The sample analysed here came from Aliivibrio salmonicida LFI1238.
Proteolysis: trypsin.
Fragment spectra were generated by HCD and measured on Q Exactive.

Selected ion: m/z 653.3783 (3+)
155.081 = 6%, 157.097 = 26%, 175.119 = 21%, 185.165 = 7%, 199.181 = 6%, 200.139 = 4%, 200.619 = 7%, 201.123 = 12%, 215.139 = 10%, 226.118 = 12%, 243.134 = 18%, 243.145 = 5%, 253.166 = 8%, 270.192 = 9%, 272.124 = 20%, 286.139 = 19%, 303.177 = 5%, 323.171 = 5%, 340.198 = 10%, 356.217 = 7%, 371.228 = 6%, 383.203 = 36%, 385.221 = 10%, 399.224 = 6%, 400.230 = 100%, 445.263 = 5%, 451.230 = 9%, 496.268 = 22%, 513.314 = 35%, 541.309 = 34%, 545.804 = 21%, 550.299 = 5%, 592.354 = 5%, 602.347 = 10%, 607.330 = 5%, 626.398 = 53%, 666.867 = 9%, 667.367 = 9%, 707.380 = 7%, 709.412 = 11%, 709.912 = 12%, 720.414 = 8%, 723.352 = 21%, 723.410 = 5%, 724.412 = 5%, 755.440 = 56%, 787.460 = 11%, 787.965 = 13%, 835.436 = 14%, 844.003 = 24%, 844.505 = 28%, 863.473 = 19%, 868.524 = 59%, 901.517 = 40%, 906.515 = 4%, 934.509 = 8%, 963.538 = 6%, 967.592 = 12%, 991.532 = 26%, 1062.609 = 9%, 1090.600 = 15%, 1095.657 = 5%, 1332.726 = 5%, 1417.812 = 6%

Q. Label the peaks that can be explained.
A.
175.119  y(1) +R
303.177  y(3) +GA
400.230  y(4) +P
200.619  y(4)^2+
513.314  y(5) +I
626.398  y(6) +L
755.440  y(7) +E
868.524  y(8) +L
967.592  y(9) +V
1095.657  y(10) +Q
1417.812  y(13) +PPQ
709.412  y(13)^2+
787.460  y(14)^2+ +R
844.003  y(15)^2+ +I
901.517  y(16)^2+ +D
157.097  b(2) +GV
272.124  b(3) +D
541.309  b(5) +IR
863.473  b(8) +PPQ
991.532  b(9) +Q
496.268  b(9)^2+
1090.600  b(10) +V
545.804  b(10)^2+
602.347  b(11)^2+ +L
1332.726  b(12) +E
666.867  b(12)^2+
723.410  b(13)^2+ +L
383.203  y(4)-17
963.538  a(9)
1062.609  a(10)
155.081  internal-PG
215.139  internal-LE-28
226.118  internal-PQ
243.134  internal-LE
270.192  internal-IR
323.171  internal-PPQ
356.217  internal-LEL
385.221  internal-DIR
451.230  internal-PPQQ
550.299  internal-PPQQV
667.367  b(12)^2+ isotope
709.912  y(13)^2+ isotope
787.965  y(14)^2+ isotope
844.505  y(15)^2+ isotope

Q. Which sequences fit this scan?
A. GVDIRPPQQVLELIPGAR
Certainty: 99%

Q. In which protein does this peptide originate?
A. Outer membrane protein assembly factor BamC (bamC, B6EJT1), residues 73 to 90.

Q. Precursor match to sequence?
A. The theoretical value, m/z 653.3776, yields a relative error of +1.1 ppm.

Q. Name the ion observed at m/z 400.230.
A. The ion y(4) gives the peak at m/z 400.230; it corresponds to the last 4 residues (PGAR), charge 1+.